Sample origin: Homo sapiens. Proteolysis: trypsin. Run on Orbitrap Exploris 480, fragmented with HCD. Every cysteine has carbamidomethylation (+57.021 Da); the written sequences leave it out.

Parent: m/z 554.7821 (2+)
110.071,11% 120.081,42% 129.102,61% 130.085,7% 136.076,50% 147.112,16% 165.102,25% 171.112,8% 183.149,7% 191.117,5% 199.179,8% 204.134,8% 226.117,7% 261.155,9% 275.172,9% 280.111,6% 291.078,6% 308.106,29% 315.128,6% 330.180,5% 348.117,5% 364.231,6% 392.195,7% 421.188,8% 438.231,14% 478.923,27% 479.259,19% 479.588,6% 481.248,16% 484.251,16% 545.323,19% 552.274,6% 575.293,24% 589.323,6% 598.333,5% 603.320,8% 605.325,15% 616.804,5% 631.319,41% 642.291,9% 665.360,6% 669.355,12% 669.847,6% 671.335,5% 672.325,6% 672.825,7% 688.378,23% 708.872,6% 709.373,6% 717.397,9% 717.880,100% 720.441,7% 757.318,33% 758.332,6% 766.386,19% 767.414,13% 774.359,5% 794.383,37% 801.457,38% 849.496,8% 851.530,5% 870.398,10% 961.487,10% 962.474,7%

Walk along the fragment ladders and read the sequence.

At charge 2+, a precursor m/z of 554.7821 gives a neutral mass of 1107.550 Da.

y ions in order from the C-terminus, measured from water plus a proton (19.018):
y1 147.112: +128.094 = K
y2 204.134: +57.022 = G
y3 275.172: +71.038 = A
y4 438.231: +163.059 = Y
y5 575.293: +137.062 = H
y6 688.378: +113.085 = L/I
y7 801.457: +113.079 = L/I
y8 961.487: +160.030 = C(+57.02)
From the end of the y ladder to the whole peptide (MH+): 147.07 = F

b-ion ladder, read starting at the N-terminus, from a single proton (1.007):
b2 308.106: +307.099 = a gap that fits C(+57.02) + F (order open)
b3 421.188: +113.082 = L/I
b5 671.335: +250.147 = a gap that fits H + L/I (order open)

We match the spectrum to FCIIHYAGK, calculated mass 1107.554 Da. The masses do not tell L from I, so that choice is not read from the ladders.

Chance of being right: 99%
Assignments: y1-H2O+ (129.102), imm Y (136.076), imm F (120.081), y7+ (801.457), b2+ (308.106), y5+ (575.293), y6+ (688.378), y1+ (147.112), y8++ (481.248), y4+ (438.231), imm H (110.071), y8+ (961.487), y3+ (275.172), y2+ (204.134), b3+ (421.188), y1-NH3+ (130.085), a2+ (280.111), internal-IIH (364.231), b5+ (671.335)